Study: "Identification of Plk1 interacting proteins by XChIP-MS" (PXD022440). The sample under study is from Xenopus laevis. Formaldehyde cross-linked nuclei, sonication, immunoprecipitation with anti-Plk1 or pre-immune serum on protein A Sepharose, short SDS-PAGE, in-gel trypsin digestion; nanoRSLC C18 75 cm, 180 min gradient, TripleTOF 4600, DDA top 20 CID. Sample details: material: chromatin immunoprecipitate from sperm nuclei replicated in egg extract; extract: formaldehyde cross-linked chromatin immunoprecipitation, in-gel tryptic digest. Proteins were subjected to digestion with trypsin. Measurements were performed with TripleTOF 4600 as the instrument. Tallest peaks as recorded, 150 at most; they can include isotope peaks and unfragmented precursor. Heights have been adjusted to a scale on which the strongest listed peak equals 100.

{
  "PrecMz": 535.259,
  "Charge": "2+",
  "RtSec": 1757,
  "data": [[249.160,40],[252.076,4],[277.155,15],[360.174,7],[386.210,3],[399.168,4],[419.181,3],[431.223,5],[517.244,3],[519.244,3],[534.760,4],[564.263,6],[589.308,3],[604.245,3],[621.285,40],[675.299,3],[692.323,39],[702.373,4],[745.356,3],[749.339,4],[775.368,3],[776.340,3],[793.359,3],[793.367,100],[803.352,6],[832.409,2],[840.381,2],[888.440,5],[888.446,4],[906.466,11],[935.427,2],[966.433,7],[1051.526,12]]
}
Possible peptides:
* YLTAGQC(+57.02)TR	very high, 99%
Modifications: carbamidomethylation on C7 | Chemical formula: C44H72N14O15S | Monoisotopic mass: 1068.5022 Da | Matched intensity: 76% | Backbone bonds with an ion: 5 of 8 | Precursor neutral mass: 1068.503 Da
Peak assignments:
ion	m/z
a2	249.16
b2	277.16
y3-NH3	419.18
y4	564.26
y5	621.29
y6-NH3	675.30
y6	692.32
y7-H2O	775.37
b7-H2O	776.34
y7	793.37
y8-H2O	888.44
y8	906.47